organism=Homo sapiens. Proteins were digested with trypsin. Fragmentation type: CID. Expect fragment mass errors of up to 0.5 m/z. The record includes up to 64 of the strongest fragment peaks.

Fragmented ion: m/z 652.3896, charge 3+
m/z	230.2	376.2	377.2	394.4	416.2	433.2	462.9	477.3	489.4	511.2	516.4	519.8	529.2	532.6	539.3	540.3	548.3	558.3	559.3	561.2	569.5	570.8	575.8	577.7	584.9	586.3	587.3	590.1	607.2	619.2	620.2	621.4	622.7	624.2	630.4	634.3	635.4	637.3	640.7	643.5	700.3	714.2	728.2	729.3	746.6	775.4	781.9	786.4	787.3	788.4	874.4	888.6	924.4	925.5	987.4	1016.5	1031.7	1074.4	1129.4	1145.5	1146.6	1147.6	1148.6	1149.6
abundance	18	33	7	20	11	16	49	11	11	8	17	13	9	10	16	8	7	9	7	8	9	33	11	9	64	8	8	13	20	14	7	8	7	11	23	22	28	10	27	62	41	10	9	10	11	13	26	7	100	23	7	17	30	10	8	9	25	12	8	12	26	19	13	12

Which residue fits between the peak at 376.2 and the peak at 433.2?
The gap comes to 57.0. The residue that fits is glycine (G), residue mass 57.0.

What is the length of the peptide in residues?
Peptide length = 14 residues.

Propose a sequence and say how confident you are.
[TMT6plex]-ILPAYHPFPASVGK[TMT6plex] [99%]

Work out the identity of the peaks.
376.2 -> y1 +K[TMT6plex], 433.2 -> y2 +G, 619.2 -> y4 +SV, 516.4 -> y8++, 924.4 -> b6, 462.9 -> b6++, 511.2 -> b7++ +P, 575.8 -> b8-H2O++ or y9-H2O++, 584.9 -> y9++ or b8++, 624.2 -> b4 or b9-H2O++, 787.3 -> y6 or b5, 377.2 -> y1 M+1, 620.2 -> y4 M+1, 925.5 -> b6 M+1

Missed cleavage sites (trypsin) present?
It has none.

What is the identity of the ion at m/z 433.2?
The peak at m/z 433.2 is the ion y2, which here means the last 2 residues (GK), charge 1+.

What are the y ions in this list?
y1, y2, y4 and y8.